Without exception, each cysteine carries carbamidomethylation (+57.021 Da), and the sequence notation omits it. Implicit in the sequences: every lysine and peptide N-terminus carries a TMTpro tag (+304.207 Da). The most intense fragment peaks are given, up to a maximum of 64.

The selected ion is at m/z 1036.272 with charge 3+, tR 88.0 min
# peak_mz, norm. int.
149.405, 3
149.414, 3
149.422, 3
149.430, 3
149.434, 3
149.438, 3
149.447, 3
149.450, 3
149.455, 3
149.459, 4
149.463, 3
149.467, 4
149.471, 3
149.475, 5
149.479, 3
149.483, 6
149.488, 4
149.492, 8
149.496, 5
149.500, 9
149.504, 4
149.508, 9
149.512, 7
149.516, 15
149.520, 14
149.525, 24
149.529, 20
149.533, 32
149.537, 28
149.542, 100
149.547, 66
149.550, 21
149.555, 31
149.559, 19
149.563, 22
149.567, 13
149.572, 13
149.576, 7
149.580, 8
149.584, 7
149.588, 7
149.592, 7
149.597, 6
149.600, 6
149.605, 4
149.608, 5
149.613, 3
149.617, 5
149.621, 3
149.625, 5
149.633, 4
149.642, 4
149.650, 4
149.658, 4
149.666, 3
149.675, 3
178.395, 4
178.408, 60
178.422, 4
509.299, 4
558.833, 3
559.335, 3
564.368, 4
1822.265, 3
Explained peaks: no assignments
Peptide call: SHDAIIDDLNRKLLDVTQK [60%]
Observed mass: 3105.794 Da

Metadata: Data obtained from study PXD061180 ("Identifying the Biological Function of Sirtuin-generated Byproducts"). Organism(s): Homo sapiens. HCT116 NP-40 lysates treated 30 min with 1 mM metabolite or water, heated 48-58 °C, soluble fraction pooled, SP3 trypsin/LysC digestion, TMTpro labelling, basic RP fractionation (12 fractions), nanoLC-MS/MS on Orbitrap Fusion Lumos, HCD MS2. Protease for the digest: trypsin. Peptides were fragmented with HCD and the spectra were recorded on Orbitrap Fusion Lumos.